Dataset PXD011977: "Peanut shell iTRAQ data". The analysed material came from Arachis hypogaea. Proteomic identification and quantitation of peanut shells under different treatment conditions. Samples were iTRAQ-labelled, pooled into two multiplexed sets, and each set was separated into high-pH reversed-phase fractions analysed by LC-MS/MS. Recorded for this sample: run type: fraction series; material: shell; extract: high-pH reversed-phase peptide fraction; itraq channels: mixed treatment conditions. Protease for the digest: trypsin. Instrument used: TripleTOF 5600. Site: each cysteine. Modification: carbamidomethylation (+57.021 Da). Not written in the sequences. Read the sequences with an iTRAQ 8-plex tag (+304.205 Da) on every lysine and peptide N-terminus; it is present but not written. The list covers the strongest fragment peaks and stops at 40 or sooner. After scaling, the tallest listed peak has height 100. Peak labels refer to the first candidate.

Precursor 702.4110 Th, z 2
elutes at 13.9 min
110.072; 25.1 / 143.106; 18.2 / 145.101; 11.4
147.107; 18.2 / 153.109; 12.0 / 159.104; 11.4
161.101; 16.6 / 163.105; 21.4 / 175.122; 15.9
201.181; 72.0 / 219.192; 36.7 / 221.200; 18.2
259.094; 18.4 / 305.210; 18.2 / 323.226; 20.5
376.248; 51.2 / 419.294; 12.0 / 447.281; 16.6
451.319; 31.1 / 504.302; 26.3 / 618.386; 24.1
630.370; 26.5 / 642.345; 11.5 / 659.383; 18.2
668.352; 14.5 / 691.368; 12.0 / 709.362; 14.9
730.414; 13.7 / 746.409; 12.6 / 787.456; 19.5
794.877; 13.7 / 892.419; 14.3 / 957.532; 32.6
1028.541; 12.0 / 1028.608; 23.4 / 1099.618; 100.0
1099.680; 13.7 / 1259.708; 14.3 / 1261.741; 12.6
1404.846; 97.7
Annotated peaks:
* 175.122 = y1
* 659.383 = y6
* 730.414 = y7
* 787.456 = y8
* 957.532 = y10
* 376.248 = b1
* 447.281 = b2
* 504.302 = b3
* 642.345 = y6-17
* 419.294 = a2
* 305.210 = cleaved tag
Suggested sequence: AAGIGAVQAVSR
How sure: secure, 99%
Alternative assignments: none
Modified residues: only the fixed ones
Molecular formula: C53[13C]7H106N19[15N]O18
Calculated mass: 1402.8199 Da
Error: -8.9 ppm
Matched intensity: 24%
Bonds covered: 7 of 11
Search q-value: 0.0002
Precursor neutral mass: 1402.807 Da
Residues whose order the peaks leave open: V7-S11